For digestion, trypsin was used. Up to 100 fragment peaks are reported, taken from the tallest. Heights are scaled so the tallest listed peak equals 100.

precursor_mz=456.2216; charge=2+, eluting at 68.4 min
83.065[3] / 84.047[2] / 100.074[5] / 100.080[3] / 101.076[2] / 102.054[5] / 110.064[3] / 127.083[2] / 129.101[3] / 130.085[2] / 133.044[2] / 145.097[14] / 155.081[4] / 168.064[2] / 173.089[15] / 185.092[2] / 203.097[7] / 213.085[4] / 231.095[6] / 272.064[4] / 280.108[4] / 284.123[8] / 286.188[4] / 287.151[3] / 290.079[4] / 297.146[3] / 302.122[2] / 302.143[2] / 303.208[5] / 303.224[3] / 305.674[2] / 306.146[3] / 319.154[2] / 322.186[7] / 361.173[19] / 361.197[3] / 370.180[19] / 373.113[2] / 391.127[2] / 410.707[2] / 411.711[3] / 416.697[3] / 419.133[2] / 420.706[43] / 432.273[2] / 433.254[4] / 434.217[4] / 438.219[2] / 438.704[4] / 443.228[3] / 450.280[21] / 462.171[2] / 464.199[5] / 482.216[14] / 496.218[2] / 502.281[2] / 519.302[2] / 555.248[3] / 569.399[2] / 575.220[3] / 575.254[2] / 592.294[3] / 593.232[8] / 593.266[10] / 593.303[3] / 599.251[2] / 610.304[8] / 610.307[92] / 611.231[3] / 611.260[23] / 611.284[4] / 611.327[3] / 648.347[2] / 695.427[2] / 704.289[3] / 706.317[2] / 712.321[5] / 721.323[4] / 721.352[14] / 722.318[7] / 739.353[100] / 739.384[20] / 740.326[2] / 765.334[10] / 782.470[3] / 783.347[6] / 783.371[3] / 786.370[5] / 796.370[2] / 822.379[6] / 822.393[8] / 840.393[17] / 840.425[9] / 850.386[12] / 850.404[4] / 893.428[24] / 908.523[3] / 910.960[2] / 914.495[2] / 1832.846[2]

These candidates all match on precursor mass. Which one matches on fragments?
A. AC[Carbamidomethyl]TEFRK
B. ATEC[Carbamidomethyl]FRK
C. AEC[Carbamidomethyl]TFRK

Option B: ATEC[Carbamidomethyl]FRK. Matching b and y ions: 6 for A, 10 for B and 6 for C.

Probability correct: 99%
Peak assignments:
102.054: imm E
129.101: y(1)-H2O
130.085: y(1)-NH3
133.044: imm C(cam)
145.097: a(2)
155.081: b(2)-H2O
173.089: b(2)
213.085: internal TE-H2O
231.095: internal TE
284.123: b(3)-H2O
286.188: y(2)-NH3
290.079: internal EC[Carbamidomethyl]
297.146: y(4)-NH3^2
303.208: y(2)
361.173: y(5)-H2O^2
370.180: y(5)^2
373.113: internal TEC[Carbamidomethyl]-H2O
391.127: internal TEC[Carbamidomethyl]
420.706: y(6)^2
432.273: y(3)-H2O
433.254: y(3)-NH3
450.280: y(3)
462.171: b(4)
610.307: y(4)
721.352: y(5)-H2O
722.318: y(5)-NH3
739.353: y(5)
765.334: b(6)
822.393: y(6)-H2O
840.393: y(6)